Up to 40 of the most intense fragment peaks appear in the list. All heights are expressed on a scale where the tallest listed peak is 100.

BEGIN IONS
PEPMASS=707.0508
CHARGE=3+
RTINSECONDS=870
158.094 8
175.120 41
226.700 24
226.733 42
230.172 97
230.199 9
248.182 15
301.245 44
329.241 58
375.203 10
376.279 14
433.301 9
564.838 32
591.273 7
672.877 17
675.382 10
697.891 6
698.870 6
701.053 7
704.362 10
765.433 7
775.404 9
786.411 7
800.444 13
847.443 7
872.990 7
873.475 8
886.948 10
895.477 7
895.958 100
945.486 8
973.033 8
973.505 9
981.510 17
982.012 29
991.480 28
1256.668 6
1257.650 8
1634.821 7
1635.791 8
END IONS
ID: (+229.16)-VPTK(+229.16)EDSEALSEAER
Certainty: 99%
Calculated monoisotopic mass: 2118.1210 Da | Precursor mass error: +4.5 ppm | Backbone bonds with an ion: 8 of 14 | Residues the ladder does not order: T3-D6, S7-E8, S11-E12, A13-E14
What each peak is: [(158.094, "y1-17"), (175.120, "y1"), (230.172, "intact tag"), (301.245, "a1"), (329.241, "b1"), (375.203, "y3"), (564.838, "b6(2+)"), (591.273, "y5"), (672.877, "b8(2+)"), (701.053, "precursor-18(3+)"), (704.362, "y6"), (775.404, "y7"), (800.444, "internal-PTK(+229.16)ED"), (847.443, "y13(2+)"), (872.990, "b12(2+)"), (886.948, "y14-18(2+)"), (895.958, "y14(2+)"), (973.033, "b14(2+)"), (991.480, "y9")]

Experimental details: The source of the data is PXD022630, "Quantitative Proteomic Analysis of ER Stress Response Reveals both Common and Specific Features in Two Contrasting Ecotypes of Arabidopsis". The sample was taken from Arabidopsis thaliana. Sample conditions: material: whole seedlings. The sample was digested using trypsin. Peptides were fragmented with HCD and the spectra were recorded on Q Exactive.